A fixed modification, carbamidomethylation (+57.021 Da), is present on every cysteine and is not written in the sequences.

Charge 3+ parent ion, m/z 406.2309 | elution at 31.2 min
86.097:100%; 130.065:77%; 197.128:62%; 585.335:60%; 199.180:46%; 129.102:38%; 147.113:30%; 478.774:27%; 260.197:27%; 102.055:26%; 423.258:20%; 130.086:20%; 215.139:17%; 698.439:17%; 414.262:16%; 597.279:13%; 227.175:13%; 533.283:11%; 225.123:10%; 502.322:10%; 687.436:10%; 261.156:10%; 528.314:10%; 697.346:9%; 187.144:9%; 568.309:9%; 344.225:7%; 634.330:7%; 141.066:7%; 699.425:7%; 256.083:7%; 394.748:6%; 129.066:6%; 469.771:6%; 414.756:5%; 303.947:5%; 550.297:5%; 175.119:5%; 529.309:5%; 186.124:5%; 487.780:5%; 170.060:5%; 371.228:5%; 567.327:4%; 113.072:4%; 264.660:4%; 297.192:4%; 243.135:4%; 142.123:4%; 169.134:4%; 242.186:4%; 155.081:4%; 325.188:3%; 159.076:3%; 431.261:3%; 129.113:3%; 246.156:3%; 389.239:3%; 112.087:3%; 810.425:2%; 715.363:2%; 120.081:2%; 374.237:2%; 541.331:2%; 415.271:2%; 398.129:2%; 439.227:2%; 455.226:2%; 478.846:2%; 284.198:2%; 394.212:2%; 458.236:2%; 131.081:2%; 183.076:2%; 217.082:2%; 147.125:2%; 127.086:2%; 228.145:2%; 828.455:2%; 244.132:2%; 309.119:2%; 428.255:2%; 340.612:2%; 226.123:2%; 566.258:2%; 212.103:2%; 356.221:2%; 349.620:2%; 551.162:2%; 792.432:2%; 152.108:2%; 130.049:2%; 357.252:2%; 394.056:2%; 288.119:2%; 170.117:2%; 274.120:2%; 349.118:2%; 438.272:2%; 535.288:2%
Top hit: ELEGTGKLEIK
Reliability: 0.99
Calculated monoisotopic mass: 1215.6711 Da
Precursor error: -0.2 ppm
Cleavages seen: 8 of 10
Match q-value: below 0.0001
Protein match: Titin (Ttn, A2ASS6)
Residues: 23290-23300
Observed mass: 1215.671 Da
Order not fixed by the main ion series: E1-L2, G6-K7
Ions assigned: 86.10: immonium L/I; 102.06: a1; 129.10: y1-H2O; 130.09: y1-NH3; 147.11: y1; 215.14: a2; 225.12: b2-H2O; 242.19: y2-H2O; 243.14: b2; 260.20: y2; 288.12: internal EGT; 344.23: y6++; 356.22: internal LEI; 371.23: y3-H2O; 389.24: y3; 394.75: y7++; 423.26: y8++; 478.77: y9-H2O++; 487.78: y9++; 502.32: y4; 687.44: y6; 697.35: b7-H2O; 715.36: b7; 828.46: b8
Another precursor seems to contribute: ILGPGLNK, charge 2, m/z 406.26; its peaks: 227.18: b2; 261.16: y2; 284.20: b3; 374.24: y3; 431.26: y4; 438.27: b5; 528.31: y5; 585.34: y6

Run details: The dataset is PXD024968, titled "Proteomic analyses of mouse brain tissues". Sample: Mus musculus. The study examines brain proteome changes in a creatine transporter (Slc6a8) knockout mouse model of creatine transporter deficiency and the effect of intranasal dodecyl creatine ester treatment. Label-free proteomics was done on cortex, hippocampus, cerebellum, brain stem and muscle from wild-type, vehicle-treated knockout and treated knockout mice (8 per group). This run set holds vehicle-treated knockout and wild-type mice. Proteins were subjected to digestion with trypsin. Instrument used: Q Exactive HF. Fragmentation used: HCD.